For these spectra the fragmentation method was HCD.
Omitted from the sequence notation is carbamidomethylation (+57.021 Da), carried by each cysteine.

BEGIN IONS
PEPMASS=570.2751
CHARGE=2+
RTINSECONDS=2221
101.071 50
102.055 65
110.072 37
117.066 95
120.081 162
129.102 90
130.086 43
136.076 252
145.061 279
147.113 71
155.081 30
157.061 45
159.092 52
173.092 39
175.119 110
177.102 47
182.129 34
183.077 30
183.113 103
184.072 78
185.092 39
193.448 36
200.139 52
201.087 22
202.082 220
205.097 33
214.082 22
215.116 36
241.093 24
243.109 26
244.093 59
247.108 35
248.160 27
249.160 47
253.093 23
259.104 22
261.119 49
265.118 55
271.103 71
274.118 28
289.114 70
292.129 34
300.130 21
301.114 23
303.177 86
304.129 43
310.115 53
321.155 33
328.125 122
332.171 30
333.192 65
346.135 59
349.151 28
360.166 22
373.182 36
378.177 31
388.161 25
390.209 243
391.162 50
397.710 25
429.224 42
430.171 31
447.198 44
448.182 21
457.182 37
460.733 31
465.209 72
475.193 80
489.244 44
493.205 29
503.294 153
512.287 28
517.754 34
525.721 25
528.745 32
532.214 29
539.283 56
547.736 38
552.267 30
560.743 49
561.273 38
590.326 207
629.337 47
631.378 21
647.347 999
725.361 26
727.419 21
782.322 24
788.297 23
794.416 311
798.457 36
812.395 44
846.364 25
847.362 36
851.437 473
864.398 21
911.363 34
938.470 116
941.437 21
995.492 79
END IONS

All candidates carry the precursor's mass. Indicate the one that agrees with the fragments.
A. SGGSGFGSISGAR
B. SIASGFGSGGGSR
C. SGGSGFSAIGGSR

A. The b and y ion matches total 16 for A, 1 for B and 12 for C.

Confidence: confident, 99%
Identified fragments: 117.066 a2, 120.081 immonium F, 145.061 b2, 175.119 y1, 177.102 int. GF-CO, 184.072 b3-H2O, 202.082 b3, 205.097 int. GF, 259.104 int. GGSG, 261.119 a4, 271.103 b4-H2O, 274.118 int. SGF-H2O, 289.114 b4, 292.129 int. SGF, 303.177 y3, 328.125 b5-H2O, 346.135 b5, 349.151 int. GSGF, 373.182 y4-NH3, 390.209 y4, 397.710 y8(2+), 460.733 y10-H2O(2+), 465.209 a6, 475.193 b6-H2O, 489.244 y11-H2O(2+), 493.205 b6, 503.294 y5, 517.754 y12-H2O(2+), 532.214 b7-H2O, 561.273 p-H2O(2+), 590.326 y6, 629.337 y7-H2O, 647.347 y7, 794.416 y8, 851.437 y9, 938.470 y10, 995.492 y11